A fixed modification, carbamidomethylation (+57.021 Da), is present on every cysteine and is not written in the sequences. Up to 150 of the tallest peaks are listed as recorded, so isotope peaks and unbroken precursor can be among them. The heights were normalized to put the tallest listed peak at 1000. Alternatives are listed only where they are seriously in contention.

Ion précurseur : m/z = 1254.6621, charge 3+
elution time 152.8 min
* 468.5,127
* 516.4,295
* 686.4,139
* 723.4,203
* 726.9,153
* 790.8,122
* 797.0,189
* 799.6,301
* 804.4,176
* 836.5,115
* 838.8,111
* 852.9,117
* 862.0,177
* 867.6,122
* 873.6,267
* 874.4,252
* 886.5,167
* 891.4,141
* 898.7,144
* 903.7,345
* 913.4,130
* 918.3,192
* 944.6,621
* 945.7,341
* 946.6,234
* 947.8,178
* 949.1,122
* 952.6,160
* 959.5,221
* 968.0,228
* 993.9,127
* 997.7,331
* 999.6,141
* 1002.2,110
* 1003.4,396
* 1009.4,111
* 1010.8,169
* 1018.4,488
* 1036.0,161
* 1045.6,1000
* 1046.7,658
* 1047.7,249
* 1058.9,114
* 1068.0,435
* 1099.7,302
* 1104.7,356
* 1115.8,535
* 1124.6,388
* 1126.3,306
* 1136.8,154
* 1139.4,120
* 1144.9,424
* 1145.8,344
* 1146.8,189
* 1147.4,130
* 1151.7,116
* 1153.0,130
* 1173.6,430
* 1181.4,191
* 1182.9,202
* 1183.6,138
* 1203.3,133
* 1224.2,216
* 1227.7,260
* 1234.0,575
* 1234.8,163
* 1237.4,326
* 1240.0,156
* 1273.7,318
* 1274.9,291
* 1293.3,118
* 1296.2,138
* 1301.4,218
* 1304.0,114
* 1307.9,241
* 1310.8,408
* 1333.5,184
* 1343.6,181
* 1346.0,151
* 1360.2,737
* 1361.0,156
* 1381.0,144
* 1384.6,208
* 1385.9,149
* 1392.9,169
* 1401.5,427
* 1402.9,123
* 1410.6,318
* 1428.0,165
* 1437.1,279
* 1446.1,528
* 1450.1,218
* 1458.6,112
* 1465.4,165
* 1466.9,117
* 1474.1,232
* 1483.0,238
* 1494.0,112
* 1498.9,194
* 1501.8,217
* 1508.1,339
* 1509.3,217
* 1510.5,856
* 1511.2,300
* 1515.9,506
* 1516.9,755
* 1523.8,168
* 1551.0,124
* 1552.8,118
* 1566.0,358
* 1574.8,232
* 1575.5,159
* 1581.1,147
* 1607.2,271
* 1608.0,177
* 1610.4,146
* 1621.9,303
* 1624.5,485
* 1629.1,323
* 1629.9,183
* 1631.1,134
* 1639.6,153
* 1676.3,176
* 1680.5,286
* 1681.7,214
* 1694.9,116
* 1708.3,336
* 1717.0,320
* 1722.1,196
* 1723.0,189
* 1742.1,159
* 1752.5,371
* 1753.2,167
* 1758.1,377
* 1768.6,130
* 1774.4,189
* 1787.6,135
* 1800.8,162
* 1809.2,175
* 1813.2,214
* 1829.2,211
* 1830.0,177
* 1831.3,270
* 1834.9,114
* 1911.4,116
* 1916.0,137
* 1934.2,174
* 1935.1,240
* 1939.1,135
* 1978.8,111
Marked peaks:
- y5, 516.4
- y8, 873.6
- y9, 944.6
- y10, 1045.6
- y11, 1144.9
- y12, 1273.7
- y14, 1515.9
- y15, 1629.1
- y16, 1758.1
- y17, 1829.2
- b8, 799.6
- b10, 997.7
- b13, 1307.9
- b15, 1508.1
- b17, 1722.1
- b18 2+, 918.3
- b19, 1934.2
- b20 2+, 1003.4
- b23 2+, 1181.4
- y14-NH3, 1498.9
- b21-H2O 2+, 1058.9
- y9 M+1, 945.7
- y10 M+1, 1046.7
- y11 M+1, 1145.8
- y15 M+1, 1629.9
- b17 M+1, 1723.0
- y17 M+1, 1830.0
- b19 M+1, 1935.1
Best candidate: LNGGAMRVPTPNVSLVDLVAELNQEVTAEEVNAALK
Confidence: confident, 99%
Theoretical neutral mass: 3760.9669 Da; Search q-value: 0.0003; Source protein: Glyceraldehyde-3-phosphate dehydrogenase 1 (gapA, P09124); Protein positions: 227-262; Protein's organism: Bacillus subtilis; Neutral mass: 3760.964 Da; Order not fixed by the main ion series: L1-V8, P9-T10, P11-V13, S14-L15, V16-D17, E29-V31, N32-K36

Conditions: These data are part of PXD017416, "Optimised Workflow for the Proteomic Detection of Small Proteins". The sample was sourced from Bacillus subtilis subsp. subtilis str. 168. Peptides were produced with trypsin as the protease. Peptides were fragmented with CID. MS2 resolution: low (0.5 m/z tolerance).